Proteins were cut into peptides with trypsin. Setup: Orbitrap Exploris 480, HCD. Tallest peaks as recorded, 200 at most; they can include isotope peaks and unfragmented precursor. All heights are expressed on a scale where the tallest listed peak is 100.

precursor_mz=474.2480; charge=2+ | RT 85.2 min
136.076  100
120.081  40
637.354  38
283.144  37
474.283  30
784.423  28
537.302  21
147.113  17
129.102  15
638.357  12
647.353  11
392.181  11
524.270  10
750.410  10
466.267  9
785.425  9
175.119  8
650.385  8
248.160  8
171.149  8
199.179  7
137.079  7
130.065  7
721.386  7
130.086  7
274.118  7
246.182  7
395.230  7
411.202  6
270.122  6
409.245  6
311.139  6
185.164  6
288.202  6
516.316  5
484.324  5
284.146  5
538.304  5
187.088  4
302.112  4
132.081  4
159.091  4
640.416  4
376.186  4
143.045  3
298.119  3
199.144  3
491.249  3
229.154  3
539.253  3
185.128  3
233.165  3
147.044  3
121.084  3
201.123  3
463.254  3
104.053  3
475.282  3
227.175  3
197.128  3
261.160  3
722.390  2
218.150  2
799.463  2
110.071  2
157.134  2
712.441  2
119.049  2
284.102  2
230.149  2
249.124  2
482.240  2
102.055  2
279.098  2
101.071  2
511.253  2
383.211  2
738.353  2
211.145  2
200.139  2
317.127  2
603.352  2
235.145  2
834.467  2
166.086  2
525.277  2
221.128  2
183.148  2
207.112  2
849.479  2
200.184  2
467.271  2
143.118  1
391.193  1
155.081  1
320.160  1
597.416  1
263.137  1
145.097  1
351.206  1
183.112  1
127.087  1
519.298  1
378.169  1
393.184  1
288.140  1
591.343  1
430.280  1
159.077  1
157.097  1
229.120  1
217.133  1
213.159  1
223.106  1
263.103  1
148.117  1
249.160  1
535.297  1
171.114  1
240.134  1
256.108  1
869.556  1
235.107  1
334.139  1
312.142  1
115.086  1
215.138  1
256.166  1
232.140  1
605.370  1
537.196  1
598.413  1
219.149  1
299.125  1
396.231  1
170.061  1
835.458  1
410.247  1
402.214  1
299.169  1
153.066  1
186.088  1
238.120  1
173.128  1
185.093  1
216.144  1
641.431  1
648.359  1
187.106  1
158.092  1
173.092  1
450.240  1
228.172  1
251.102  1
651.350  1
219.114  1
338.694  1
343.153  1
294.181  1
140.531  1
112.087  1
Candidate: YFLDYVK
Conf.: 99%
Runners-up: none close
Formula: C48H66N8O12 | Intensity explained: 53% | Residues the ladder does not order: none
Peak assignments: 120.081 [F immonium] | 121.084 [F immonium iso1] | 129.102 [y1-H2O] | 130.086 [y1-NH3] | 136.076 [Y immonium] | 137.079 [Y immonium iso1] | 147.113 [y1] | 148.117 [y1 iso1] | 201.123 [int(LD-CO)] | 228.172 [y2-H2O] | 229.120 [int(LD)] | 229.154 [y2-NH3] | 233.165 [int(FL-CO)] | 235.145 [int(YV-CO)] | 246.182 [y2] | 251.102 [int(DY-CO)] | 261.160 [int(FL)] | 263.137 [int(YV)] | 279.098 [int(DY)] | 283.144 [a2] | 284.146 [a2 iso1] | 311.139 [b2] | 312.142 [b2 iso1] | 376.186 [int(FLD)] | 378.169 [int(DYV)] | 392.181 [int(LDY)] | 393.184 [int(LDY) iso1] | 409.245 [y3] | 410.247 [y3 iso1] | 491.249 [int(LDYV)] | 511.253 [a4] | 524.270 [y4] | 525.277 [y4 iso1] | 539.253 [b4] | 637.354 [y5] | 638.357 [y5 iso1] | 784.423 [y6] | 785.425 [y6 iso1]